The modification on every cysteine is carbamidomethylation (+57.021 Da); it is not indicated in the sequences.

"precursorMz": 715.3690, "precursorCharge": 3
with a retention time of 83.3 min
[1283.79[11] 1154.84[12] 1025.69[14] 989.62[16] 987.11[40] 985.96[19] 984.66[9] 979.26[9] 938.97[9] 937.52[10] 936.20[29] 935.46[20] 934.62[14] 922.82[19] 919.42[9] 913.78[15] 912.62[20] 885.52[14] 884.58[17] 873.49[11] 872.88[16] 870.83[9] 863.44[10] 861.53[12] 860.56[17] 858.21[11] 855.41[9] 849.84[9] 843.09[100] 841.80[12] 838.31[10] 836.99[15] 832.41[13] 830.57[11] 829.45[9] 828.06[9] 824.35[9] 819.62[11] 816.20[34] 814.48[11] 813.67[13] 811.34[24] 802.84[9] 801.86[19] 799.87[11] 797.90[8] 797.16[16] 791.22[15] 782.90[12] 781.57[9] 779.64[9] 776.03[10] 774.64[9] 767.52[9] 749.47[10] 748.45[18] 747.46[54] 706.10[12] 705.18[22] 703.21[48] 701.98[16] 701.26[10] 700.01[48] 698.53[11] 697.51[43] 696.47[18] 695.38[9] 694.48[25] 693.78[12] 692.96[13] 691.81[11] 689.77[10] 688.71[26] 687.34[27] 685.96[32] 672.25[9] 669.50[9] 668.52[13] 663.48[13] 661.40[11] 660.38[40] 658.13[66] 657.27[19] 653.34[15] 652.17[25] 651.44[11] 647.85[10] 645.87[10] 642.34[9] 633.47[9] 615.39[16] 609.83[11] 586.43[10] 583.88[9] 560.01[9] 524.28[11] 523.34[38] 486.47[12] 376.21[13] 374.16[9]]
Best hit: VSIPRDIMIEELSHFSNR selected as M+1 (0.90)
Mods: none; Formula: C93H151N27O29S; Explained intensity: 23%; Taxon: Mus musculus; Measured neutral mass: 2143.085 Da (M+1 peak); Residues whose order the peaks leave open: V1-S2, P4-D6, S16-R18
Marked peaks: y6 = 747.46; y5 = 660.38; y4 = 523.34; b14²⁺ = 811.34; b8 = 912.62; y15²⁺ = 922.82; y6+i = 748.45; y7 = 860.56; b15²⁺ or a8 = 884.58; y8 = 989.62; b9 = 1025.69; y3 = 376.21; b6 = 668.52; y7+i = 861.53; b10 = 1154.84; y4+i = 524.28; y5+i = 661.40; b11 = 1283.79; b7 = 781.57; y16²⁺ = 979.26; y9²⁺ = 560.01; b11²⁺ or y5-H2O = 642.34

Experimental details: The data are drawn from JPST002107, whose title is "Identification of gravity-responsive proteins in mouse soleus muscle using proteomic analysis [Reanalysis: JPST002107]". This sample is of Mus musculus origin. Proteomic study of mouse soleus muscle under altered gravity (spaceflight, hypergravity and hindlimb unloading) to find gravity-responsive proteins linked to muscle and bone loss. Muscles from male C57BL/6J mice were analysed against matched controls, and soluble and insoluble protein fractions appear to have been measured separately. The enzyme used for digestion was trypsin. Note that the data were acquired on LTQ Orbitrap Elite with CID fragmentation. Fragment masses are of low resolution, good to about 0.5 m/z.